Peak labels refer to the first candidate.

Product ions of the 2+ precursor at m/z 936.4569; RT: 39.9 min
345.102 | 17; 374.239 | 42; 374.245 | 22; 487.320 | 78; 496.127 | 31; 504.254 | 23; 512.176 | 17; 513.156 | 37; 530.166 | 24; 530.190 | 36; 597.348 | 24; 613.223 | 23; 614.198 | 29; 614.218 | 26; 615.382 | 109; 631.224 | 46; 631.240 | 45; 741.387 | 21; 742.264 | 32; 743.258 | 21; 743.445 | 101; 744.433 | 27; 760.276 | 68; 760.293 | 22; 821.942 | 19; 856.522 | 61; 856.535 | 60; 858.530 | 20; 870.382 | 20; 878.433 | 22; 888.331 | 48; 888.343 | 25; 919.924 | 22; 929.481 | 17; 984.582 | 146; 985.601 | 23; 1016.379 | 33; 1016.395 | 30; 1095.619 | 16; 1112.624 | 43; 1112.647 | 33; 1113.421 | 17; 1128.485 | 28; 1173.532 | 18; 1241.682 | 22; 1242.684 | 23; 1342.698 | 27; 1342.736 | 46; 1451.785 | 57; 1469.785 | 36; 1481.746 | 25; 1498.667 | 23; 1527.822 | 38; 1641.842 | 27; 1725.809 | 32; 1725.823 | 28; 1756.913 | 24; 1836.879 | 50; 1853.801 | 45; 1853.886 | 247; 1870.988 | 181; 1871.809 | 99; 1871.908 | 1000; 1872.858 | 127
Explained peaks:
- y3, 374.239
- y4, 487.320
- y5, 615.382
- y6, 743.445
- y7, 856.522
- y9, 984.582
- y10, 1112.647
- y11, 1241.682
- y12, 1342.736
- y14, 1527.822
- b3, 345.102
- b5, 530.190
- b6, 631.224
- b7, 760.276
- b8, 888.331
- b10, 1016.395
- b14, 1498.667
- b16, 1725.809
- y10-NH3, 1095.619
- b5-H2O, 512.176
- b5-NH3, 513.156
- b6-H2O, 613.223
- b6-NH3, 614.198
- b7-H2O, 742.264
- b7-NH3, 743.258
- precursor, 1871.908
- y11 iso1, 1242.684
Candidate peptides: {"NDN[Deamidated]GQTEQGALQQLNIK": "70%", "N[Deamidated]DNGQTEQGALQQLNIK": "30%"}
Too few site-determining ions to place the modification firmly.

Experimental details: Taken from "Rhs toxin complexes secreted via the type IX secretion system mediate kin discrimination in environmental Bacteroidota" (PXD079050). The sample material stems from Chryseobacterium nematophagum. Recorded for this sample: material: culture supernatant (secreted proteins); genotype: wild type; time: overnight culture; extract: TCA precipitation. The protein sample was treated with trypsin for digestion. The measurements were made on timsTOF HT.